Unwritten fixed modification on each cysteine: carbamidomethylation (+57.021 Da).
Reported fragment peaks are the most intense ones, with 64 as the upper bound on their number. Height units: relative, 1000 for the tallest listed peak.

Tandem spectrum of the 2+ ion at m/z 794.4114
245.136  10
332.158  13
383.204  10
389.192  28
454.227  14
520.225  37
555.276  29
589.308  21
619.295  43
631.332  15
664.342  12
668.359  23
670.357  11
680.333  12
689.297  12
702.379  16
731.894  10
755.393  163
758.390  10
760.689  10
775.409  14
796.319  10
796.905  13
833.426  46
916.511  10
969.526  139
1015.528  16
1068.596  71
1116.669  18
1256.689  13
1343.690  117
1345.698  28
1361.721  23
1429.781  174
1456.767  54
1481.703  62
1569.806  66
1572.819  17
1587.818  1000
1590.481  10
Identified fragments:
m/z 454.227: y4
m/z 555.276: y5 +T
m/z 668.359: y6 +I
m/z 755.393: y7 +S
m/z 969.526: y8 +K(+86.04)
m/z 1068.596: y9 +V
m/z 1343.690: y12 +SGM
m/z 1456.767: y13 +L
m/z 245.136: b2 +ML
m/z 332.158: b3 +S
m/z 389.192: b4 +G
m/z 520.225: b5 +M
m/z 619.295: b6 +V
m/z 833.426: b7 +K(+86.04)
m/z 1015.528: b9-18
m/z 1587.818: p
Candidates:
1. MLSGMVK(+86.04)SITGSYK [90%]
Calculated mass: 1586.8048 Da
Intensity explained: 75%
Bond coverage: 10 of 13
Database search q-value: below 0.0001
Protein match: Lysine--tRNA ligase (Kars1, Q99MN1)
Residues: 355-368
Species: Mus musculus

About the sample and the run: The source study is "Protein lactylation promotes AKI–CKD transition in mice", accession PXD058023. Biological source: Mus musculus. Experimental condition: material: kidney. Protease for the digest: trypsin. The instrument was timsTOF Pro. Fragment peaks have been charge-reduced to 1+ wherever their charge could be determined.